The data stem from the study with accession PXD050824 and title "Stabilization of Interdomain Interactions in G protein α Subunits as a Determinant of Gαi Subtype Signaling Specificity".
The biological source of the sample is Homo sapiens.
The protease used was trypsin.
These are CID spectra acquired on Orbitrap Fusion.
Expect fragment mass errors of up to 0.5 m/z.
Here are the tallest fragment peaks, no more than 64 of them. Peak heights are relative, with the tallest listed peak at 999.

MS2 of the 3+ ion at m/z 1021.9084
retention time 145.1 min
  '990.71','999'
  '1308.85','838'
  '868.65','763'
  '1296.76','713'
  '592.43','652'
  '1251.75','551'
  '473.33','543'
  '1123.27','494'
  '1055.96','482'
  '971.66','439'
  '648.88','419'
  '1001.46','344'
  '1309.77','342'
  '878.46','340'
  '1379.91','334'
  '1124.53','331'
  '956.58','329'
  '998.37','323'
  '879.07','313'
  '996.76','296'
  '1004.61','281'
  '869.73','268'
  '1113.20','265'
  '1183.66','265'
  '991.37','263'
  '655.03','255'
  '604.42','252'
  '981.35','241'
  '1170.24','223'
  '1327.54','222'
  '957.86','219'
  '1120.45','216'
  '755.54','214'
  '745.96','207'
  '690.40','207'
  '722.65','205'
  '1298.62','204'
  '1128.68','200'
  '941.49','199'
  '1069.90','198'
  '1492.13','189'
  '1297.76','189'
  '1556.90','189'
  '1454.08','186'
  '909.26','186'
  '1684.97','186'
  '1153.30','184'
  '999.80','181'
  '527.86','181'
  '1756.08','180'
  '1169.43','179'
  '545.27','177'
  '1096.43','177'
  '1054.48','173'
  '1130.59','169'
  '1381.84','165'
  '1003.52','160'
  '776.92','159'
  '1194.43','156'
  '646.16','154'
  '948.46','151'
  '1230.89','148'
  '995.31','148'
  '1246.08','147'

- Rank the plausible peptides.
  [TMT6plex]-VSEPLLWELFLQAGPVVNTHMPK[TMT6plex]
Confidence in the match: 0.99

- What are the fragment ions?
  1308.85 [y10], 868.65 [b6], 1296.76 [b9], 592.43 [b8^2], 1251.75 [y9], 473.33 [y2], 648.88 [b9^2], 1309.77 [y10 13C], 878.46 [b13^2], 1379.91 [y11], 956.58 [y6], 869.73 [b6 13C], 1183.66 [b8], 655.03 [y10^2], 604.42 [y3], 755.54 [b5], 690.40 [y11^2], 722.65 [b10^2], 941.49 [y15^2], 1297.76 [b9 13C], 1556.90 [b11], 1684.97 [b12], 1153.30 [b19-H2O^2], 1756.08 [b13], 545.27 [b3], 1230.89 [b20^2]

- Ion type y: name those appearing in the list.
  y2, y3, y6, y9, y10, y11 and y15.

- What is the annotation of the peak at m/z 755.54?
  The ion at m/z 755.54 is b5, corresponding to the first 5 residues (VSEPL), charge 1+.

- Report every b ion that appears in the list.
  b3, b5, b6, b8, b9, b10, b11, b12, b13 and b20.

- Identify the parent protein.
  Splicing factor 3B subunit 4 (SF3B4, Q15427), residues 24 to 46.